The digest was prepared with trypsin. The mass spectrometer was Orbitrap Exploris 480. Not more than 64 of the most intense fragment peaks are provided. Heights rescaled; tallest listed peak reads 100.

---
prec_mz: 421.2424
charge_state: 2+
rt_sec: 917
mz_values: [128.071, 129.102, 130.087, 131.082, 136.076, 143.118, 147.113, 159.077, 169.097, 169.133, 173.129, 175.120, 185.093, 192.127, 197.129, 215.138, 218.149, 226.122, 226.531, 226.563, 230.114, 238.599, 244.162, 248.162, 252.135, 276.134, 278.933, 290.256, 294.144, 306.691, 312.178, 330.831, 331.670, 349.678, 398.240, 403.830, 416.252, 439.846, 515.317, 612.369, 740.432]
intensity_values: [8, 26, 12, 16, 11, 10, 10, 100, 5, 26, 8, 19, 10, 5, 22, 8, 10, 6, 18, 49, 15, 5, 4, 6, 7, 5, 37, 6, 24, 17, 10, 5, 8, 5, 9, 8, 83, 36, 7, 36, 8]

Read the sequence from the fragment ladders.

The precursor ion at m/z 421.2424 carries charge 2+, so its neutral mass is 840.470 Da.

y ions: C-terminus first, starting mass water plus a proton (19.018):
y1 147.113: +128.095 = K
y2 218.149: +71.036 = A
y4 416.252: +198.103 = a gap that fits P + T (order open)
y5 515.317: +99.065 = V
y6 612.369: +97.052 = P
y(n) 740.432: +128.063 = a gap that fits Q, or A + G (order open)
From the last y ion up to MH+: 101.05 = T

Reading the b ions from the N-terminus, with a proton (1.007) as the start:
b2 159.077: +158.070 = a gap that fits A + S, or G + T (order open)
b3 230.114: +71.037 = A

From b 159.077, y 740.432 and the neutral mass: 57.02 = G

Partial sequence: TGAPV(198.103 Da)AK.

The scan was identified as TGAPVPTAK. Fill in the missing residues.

The gap of 198.103 is PT, calculated 198.100.
Total: 840.471 Da calculated, 840.470 Da from the precursor.

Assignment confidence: confident
Assigned peaks: 129.102 -> y1-H2O+; 130.087 -> y1-NH3+; 131.082 -> a2+; 147.113 -> y1+; 159.077 -> b2+; 169.097 -> int AP; 169.133 -> int PV-CO; 197.129 -> int PV; 218.149 -> y2+; 230.114 -> b3+; 306.691 -> y6++; 398.240 -> y4-H2O+; 416.252 -> y4+; 515.317 -> y5+; 612.369 -> y6+; 740.432 -> y8+